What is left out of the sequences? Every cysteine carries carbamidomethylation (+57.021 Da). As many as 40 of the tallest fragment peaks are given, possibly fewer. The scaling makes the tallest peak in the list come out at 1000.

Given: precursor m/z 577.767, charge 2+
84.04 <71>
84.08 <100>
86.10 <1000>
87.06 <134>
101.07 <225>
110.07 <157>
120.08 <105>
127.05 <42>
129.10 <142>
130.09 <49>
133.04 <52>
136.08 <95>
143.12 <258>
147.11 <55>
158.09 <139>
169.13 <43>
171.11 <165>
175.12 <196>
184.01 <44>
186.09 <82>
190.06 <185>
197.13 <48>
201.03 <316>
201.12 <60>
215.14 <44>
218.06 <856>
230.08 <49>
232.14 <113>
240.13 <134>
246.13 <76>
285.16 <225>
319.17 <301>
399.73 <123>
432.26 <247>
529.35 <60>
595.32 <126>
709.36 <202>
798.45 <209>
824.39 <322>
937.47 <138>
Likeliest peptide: GCIDNYLSGR (99%)
Elemental formula: C47H75N15O17S | Monoisotopic mass: 1153.5186 Da | Intensity explained: 60% | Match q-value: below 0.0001 | From protein: N-acetyl-D-glucosamine kinase (nagK, B6EKQ4) | Taxon: Aliivibrio salmonicida | Residues whose order the peaks leave open: G1-C2
Fragment assignments:
m/z 175.12: y1
m/z 232.14: y2
m/z 319.17: y3
m/z 432.26: y4
m/z 595.32: y5
m/z 709.36: y6
m/z 824.39: y7
m/z 937.47: y8
m/z 218.06: b2
m/z 158.09: y1-NH3
m/z 190.06: a2
m/z 201.12: internal LS
m/z 230.08: internal DN
m/z 86.10: immonium L/I
m/z 87.06: immonium N
m/z 133.04: immonium C(cam)
m/z 136.08: immonium Y

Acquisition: Organism: Aliivibrio salmonicida LFI1238. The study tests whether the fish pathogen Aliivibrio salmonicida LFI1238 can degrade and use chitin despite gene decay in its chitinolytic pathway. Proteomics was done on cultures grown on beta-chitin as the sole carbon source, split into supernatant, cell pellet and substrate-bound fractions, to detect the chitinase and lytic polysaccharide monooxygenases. Proteins were subjected to digestion with trypsin. The fragmentation method was HCD, and the measurements were made on Q Exactive.